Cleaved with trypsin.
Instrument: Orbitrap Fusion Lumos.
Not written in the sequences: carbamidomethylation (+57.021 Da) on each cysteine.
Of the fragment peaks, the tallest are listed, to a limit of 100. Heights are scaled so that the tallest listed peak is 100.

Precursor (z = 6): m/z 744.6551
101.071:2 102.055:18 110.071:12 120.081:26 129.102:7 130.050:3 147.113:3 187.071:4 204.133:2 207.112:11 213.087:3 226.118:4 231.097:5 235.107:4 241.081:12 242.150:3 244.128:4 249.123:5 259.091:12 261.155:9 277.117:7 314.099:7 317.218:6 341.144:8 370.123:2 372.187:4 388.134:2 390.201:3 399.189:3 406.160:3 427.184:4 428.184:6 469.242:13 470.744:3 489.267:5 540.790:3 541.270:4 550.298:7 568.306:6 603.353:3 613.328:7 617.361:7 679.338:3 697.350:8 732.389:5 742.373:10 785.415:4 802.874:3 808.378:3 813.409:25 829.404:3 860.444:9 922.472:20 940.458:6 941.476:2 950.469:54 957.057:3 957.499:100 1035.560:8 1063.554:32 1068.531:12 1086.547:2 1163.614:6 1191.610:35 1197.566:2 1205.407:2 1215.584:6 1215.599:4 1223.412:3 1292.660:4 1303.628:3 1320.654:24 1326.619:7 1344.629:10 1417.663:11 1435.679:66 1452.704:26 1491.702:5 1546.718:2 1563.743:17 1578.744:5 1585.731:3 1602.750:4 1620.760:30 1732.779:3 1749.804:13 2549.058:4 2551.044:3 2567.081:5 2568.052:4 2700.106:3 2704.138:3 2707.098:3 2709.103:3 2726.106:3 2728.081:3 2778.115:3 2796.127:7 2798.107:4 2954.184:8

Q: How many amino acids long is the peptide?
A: Length: 38 residues.

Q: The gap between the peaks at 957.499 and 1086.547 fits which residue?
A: The match is glutamate (E): gap 129.048, residue mass 129.043.

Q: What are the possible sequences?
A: {"LLRDDEAHLQEDQGEEECFHDCSASFEEEPGADKVENK": 0.99}

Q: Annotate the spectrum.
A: 957.499 is y9 | 1435.679 is b12 | 950.469 is b8 | 1191.610 is b10 | 1063.554 is b9 | 1620.760 is b14 | 120.081 is imm. F | 813.409 is b7 | 1320.654 is b11 | 922.472 is a8 | 102.055 is imm. E | 1563.743 is b13 | 1749.804 is b15 | 469.242 is int PGADK | 1068.531 is y10-H2O | 110.071 is imm. H | 259.091 is int EE | 241.081 is int EE-H2O | 1417.663 is b12-H2O | 207.112 is int SF-CO | 1344.629 is y12 | 742.373 is b6 | 261.155 is y2 | 860.444 is y8 | 1035.560 is a9 | 2954.184 is b25-H2O | 341.144 is int PGAD | 617.361 is y5 | 613.328 is b5 | 129.102 is y1-H2O | 2796.127 is b23-H2O | 1326.619 is y12-H2O | 277.117 is int FE | 568.306 is int PGADKV | 1163.614 is a10 | 1215.584 is y11 | 489.267 is y4 | 1491.702 is y13 | 732.389 is y6 | 231.097 is int EE-CO | 249.123 is int FE-CO | 2567.081 is b21 | 1602.750 is b14-H2O | 226.118 is int PGA | 235.107 is int SF | 372.187 is y3-H2O | 187.071 is int GE | 2549.058 is b21-H2O | 244.128 is y2-NH3 | 1292.660 is a11 | 785.415 is y7-H2O | 406.160 is int FEE | 1732.779 is b15-NH3 | 390.201 is y3 | 147.113 is y1 | 242.150 is int LQ | 470.744 is y9-NH3++ | 2709.103 is b22-H2O | 1303.628 is b11-NH3 | 101.071 is imm. Q | 388.134 is int EEE | 1546.718 is b13-NH3 | 1197.566 is y11-H2O | 1086.547 is y10 | 370.123 is int EEE-H2O

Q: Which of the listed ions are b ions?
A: b5, b6, b7, b8, b9, b10, b11, b12, b13, b14, b15 and b21.

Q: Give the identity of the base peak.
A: At m/z 957.499 the ion is y9, which denotes the last 9 residues (PGADKVENK), charge 1+.

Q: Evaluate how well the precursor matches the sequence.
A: Calculation gives m/z 744.6552, hence an error of -0.1 ppm.